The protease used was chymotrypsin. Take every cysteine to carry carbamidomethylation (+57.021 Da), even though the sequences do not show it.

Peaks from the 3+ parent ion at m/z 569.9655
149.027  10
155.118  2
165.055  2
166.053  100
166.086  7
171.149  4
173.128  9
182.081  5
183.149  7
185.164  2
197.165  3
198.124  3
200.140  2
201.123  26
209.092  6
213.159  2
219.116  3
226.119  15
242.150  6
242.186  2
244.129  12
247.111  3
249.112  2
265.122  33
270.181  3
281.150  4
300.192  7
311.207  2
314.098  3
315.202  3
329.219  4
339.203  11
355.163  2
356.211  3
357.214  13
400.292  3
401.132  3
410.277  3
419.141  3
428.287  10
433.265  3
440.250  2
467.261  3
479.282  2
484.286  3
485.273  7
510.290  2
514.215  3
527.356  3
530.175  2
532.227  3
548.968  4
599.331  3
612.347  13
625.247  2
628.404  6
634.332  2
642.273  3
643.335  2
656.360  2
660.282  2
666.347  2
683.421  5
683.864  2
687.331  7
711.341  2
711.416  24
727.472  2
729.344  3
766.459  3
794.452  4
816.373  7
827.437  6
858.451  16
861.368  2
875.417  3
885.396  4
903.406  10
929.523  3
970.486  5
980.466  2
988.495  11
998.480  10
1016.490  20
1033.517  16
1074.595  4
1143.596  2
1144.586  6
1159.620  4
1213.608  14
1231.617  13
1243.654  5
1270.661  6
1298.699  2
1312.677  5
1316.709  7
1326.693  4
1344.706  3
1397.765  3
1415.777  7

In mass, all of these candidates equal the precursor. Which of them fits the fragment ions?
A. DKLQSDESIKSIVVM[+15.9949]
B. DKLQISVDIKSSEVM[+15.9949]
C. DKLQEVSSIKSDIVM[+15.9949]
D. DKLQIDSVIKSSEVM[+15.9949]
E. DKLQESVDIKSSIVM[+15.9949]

A
Matched ions (b and y): 12 for A, 5 for B, 5 for C, 5 for D and 6 for E.

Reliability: high
Labelled peaks: 166.053 [y1] | 185.164 [int IV-CO] | 201.123 [y2-CH4SO] | 213.159 [int IV] | 226.119 [b2-H2O] | 242.150 [int LQ] | 242.186 [int KL] | 244.129 [b2] | 247.111 [y2-H2O] | 265.122 [y2] | 300.192 [y3-CH4SO] | 329.219 [a3] | 339.203 [b3-H2O] | 357.214 [b3] | 419.141 [int SDES] | 428.287 [int KSIV] | 467.261 [b4-H2O] | 485.273 [b4] | 628.404 [y6-CH4SO] | 687.331 [b6] | 816.373 [b7] | 875.417 [a8] | 885.396 [b8-H2O] | 903.406 [b8] | 988.495 [a9] | 998.480 [b9-H2O] | 1016.490 [b9] | 1144.586 [b10] | 1159.620 [y11-CH4SO] | 1213.608 [b11-H2O] | 1231.617 [b11] | 1316.709 [a12] | 1326.693 [b12-H2O] | 1344.706 [b12]